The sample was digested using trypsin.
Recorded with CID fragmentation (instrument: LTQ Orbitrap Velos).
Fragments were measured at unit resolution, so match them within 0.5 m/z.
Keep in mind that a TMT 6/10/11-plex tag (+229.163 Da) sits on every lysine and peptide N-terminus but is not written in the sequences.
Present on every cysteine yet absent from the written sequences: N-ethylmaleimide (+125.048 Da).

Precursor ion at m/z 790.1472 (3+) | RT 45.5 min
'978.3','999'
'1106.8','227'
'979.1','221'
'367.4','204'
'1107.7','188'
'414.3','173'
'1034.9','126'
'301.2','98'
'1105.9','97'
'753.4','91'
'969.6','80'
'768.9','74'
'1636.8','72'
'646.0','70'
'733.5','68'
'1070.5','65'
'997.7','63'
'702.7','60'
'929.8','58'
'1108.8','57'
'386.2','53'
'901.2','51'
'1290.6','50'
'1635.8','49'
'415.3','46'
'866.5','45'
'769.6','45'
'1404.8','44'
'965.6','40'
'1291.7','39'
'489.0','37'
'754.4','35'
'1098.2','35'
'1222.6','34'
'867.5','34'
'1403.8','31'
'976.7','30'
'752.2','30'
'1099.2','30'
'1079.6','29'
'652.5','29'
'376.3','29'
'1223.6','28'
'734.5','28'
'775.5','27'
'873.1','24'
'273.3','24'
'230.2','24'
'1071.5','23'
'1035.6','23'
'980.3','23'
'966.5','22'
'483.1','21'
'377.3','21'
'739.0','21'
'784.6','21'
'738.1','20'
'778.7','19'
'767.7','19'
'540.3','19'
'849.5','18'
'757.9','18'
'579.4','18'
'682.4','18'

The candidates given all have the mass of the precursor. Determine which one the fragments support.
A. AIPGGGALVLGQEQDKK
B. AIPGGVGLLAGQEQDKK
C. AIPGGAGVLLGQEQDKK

Answer: A
The matched b and y ions number 22 for A, 16 for B and 19 for C.

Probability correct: 0.99
Fragment annotation:
376.3: y1
733.5: y2
367.4: y2++
976.7: y4
646.0: y7++
1403.8: y8
702.7: y8++
901.2: y13++
929.8: y14++
978.3: y15++
1034.9: y16++
301.2: b1
414.3: b2
682.4: b6
753.4: b7
866.5: b8
965.6: b9
1635.8: b15
273.3: a1
386.2: a2
415.3: b2 13C
734.5: y2 13C
754.4: b7 13C
966.5: b9 13C